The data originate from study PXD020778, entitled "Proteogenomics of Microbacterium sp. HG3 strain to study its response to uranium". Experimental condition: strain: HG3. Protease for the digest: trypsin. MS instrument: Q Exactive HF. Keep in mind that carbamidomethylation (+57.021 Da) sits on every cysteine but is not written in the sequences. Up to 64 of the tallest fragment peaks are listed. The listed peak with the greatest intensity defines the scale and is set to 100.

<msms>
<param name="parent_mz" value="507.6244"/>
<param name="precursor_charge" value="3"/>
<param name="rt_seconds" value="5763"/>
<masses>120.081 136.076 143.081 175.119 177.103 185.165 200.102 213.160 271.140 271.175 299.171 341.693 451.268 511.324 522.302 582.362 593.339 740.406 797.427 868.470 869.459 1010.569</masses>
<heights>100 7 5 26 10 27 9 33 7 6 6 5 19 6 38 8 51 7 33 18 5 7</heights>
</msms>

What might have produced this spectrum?
1. VLVAQAAAGFAAYLR (prob. 99%)

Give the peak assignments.
* 175.12 = y1
* 451.27 = y3
* 522.30 = y4
* 593.34 = y5
* 740.41 = y6
* 797.43 = y7
* 868.47 = y8
* 213.16 = b2
* 511.32 = b5
* 582.36 = b6
* 271.18 = y2-NH3
* 185.17 = a2
* 143.08 = int(AA)
* 200.10 = int(AQ)
* 271.14 = int(AQA)
* 299.17 = int(VAQ)
* 120.08 = F immonium
* 136.08 = Y immonium

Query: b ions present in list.
b2, b5 and b6.

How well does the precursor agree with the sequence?
Theoretical m/z = 507.6243, thus error = +0.2 ppm.

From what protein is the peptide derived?
Phosphomannomutase (NS220_07725, A0A147EXV1, Microbacterium testaceum), residues 71 to 85; it is shared, with other genes numbering 4.